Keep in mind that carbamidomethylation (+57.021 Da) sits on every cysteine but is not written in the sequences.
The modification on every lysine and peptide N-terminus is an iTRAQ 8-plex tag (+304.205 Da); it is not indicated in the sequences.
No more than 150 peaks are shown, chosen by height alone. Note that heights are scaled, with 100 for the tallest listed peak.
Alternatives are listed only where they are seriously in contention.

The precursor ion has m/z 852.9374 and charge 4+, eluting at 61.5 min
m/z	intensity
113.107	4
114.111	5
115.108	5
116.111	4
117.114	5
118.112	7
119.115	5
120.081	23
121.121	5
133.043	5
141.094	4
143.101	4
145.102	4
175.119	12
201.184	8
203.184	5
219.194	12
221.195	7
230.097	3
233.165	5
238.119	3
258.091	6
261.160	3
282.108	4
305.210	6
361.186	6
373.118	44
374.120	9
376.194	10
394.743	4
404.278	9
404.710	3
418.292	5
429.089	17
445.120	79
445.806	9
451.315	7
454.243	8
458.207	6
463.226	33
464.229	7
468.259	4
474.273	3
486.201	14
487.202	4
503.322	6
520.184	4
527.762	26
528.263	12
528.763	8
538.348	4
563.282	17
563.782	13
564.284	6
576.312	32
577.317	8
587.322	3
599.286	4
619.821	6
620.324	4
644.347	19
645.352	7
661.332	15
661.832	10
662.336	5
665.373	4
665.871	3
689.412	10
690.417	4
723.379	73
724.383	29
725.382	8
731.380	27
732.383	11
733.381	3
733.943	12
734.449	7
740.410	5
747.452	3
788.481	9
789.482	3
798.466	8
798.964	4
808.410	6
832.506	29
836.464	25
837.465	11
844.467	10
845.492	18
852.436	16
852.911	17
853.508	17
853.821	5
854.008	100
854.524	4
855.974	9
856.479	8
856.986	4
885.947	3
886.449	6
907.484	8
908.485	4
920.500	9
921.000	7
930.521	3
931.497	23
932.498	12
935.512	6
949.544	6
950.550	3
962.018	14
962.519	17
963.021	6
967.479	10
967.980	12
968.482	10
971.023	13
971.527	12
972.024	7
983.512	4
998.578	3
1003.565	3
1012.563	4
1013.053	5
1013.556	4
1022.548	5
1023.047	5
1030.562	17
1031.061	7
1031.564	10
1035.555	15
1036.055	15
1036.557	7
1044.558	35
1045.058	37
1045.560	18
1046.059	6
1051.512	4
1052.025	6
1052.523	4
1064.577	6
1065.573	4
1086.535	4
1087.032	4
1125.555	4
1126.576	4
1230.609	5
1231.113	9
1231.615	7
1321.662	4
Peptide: VGDIVM[+15.9949]VKEDETFPCDLIFLSSNR
P(correct): 0.90
PTMs: oxidation on M6
Mass error: -10.6 ppm
Matched intensity: 45%
Bond coverage: 18 of 23
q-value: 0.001
Stretches of unproven order: D3-I4, V7-K8, P14-C15, F19-L20, S22-N23
Peaks accounted for:
ion	m/z
y6	723.379
internal-PCD	373.118
b13 2+ isotope	1045.058
b13 2+	1044.558
y4	463.226
y6 isotope	724.383
y7	836.464
b13 2+ 2nd isotope	1045.560
b12-H2O 2+ isotope	962.519
y11 2+	661.332
b13-H2O 2+	1035.555
b13-H2O 2+ isotope	1036.055
b12-H2O 2+	962.018
internal-PCDL	486.201
b12 2+	971.023
y1	175.119
b8 2+	733.943
b12 2+ isotope	971.527
y7 isotope	837.465
b4	689.412
y3	376.194
y11 2+ isotope	661.832
b10 2+	855.974
b5	788.481
b1	404.278
b16 2+ isotope	1231.113
b11 2+	920.500
internal-EDE	374.120
b9 2+	798.466
y6 2nd isotope	725.382
b10 2+ isotope	856.479
b13-H2O 2+ 2nd isotope	1036.557
b16 2+ 2nd isotope	1231.615
b8 2+ isotope	734.449
b11 2+ isotope	921.000
b12 2+ 2nd isotope	972.024
y4 isotope	464.229
reporter	118.112
b12-H2O 2+ 2nd isotope	963.021
y8	949.544
y9	1064.577
b13 2+ 3rd isotope	1046.059
whole tag	305.210
b6	935.512
reporter	117.114
b16 2+	1230.609
reporter	119.115
reporter	115.108
immonium C(cam)	133.043
y11 2+ 2nd isotope	662.336
reporter	114.111
reporter	121.121
internal-PCDL isotope	487.202
reporter	116.111
y9 isotope	1065.573
y22 3+	983.512
internal-FPCD	520.184
reporter	113.107
y11	1321.662
b4 isotope	690.417
b10 2+ 2nd isotope	856.986
internal-PCDLI	599.286
b9 2+ isotope	798.964
y8 isotope	950.550
b5 isotope	789.482

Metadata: Derived from Rattus rattus. The sample: material: INS-1E insulinoma cells; strain: INS-1E. The proteins were cleaved with trypsin. Acquired on LTQ Orbitrap Velos with HCD.